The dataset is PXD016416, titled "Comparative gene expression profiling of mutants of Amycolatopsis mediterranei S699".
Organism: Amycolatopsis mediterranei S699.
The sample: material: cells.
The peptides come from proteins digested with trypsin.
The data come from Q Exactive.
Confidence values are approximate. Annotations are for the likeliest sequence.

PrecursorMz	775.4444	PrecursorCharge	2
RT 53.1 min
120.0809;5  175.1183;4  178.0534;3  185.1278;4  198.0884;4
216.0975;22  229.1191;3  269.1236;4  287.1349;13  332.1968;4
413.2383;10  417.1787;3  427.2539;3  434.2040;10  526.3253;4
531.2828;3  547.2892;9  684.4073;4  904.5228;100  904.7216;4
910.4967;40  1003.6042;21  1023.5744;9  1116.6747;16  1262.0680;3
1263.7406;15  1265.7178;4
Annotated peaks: {"immonium F": 120.0809, "y1": 175.1183, "b2-18": 198.0884, "b2": 216.0975, "b3-18": 269.1236, "b3": 287.1349, "internal AFL": 332.1968, "b4-17": 417.1787, "b4": 434.2040, "b5": 547.2892, "y8": 904.5228, "y9": 1003.6042, "y10": 1116.6747, "y11": 1263.7406}
Leading candidate: NTAFLVPGVTYVLR (prob. 0.90)
Elemental formula: C73H116N18O19 | Monoisotopic mass: 1548.8664 Da | Error: +5.1 ppm | Backbone bonds with an ion: 6 of 13 | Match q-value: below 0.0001 | Species: Amycolatopsis mediterranei | Observed mass: 1548.874 Da